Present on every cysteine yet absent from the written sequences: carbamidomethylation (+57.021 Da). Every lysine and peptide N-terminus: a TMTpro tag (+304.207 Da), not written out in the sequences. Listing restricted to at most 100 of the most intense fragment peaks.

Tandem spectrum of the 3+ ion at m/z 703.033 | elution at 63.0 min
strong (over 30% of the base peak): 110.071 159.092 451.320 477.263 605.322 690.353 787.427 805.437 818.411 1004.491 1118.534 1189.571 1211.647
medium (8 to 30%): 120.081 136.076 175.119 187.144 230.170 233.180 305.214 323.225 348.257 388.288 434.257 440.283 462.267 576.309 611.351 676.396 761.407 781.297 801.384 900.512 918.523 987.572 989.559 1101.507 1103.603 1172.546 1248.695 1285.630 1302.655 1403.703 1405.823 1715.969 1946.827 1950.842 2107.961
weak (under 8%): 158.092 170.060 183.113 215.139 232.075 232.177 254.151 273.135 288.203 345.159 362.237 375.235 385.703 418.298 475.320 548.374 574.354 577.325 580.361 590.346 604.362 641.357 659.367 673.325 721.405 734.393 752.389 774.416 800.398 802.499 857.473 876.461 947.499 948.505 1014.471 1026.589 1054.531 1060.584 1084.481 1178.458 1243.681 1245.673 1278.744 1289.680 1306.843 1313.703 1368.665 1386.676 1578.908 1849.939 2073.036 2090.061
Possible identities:
1. GDQVTLANWQNNSSLR (confidence 99%)
Theoretical neutral mass: 2106.0779 Da
Bonds covered: 15 of 15
Taxon: Rattus norvegicus
Neutral mass: 2106.077 Da
Residues the ladder does not order: none
Ion assignments: 175.119 is y(1) | 288.203 is y(2) | 375.235 is y(3) | 462.267 is y(4) | 576.309 is y(5) | 690.353 is y(6) | 818.411 is y(7) | 1004.491 is y(8) | 1118.534 is y(9) | 1189.571 is y(10) | 1302.655 is y(11) | 1403.703 is y(12) | 362.237 is b(1) | 477.263 is b(2) | 605.322 is b(3) | 805.437 is b(5) | 918.523 is b(6) | 989.559 is b(7) | 1103.603 is b(8) | 1289.680 is b(9) | 158.092 is y(1)-17 | 673.325 is y(6)-17 | 800.398 is y(7)-18 | 801.384 is y(7)-17 | 1101.507 is y(9)-17 | 1172.546 is y(10)-17 | 1285.630 is y(11)-17 | 1386.676 is y(12)-17 | 787.427 is b(5)-18 | 900.512 is b(6)-18 | 577.325 is a(3) | 187.144 is internal TL-28 | 215.139 is internal TL | 159.092 is immonium W | 305.214 is cleaved tag

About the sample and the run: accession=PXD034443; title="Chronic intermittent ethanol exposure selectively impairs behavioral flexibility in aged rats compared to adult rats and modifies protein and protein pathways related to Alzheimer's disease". The analysed material came from Rattus norvegicus. Digestion protease: trypsin. Measured on Q Exactive HF.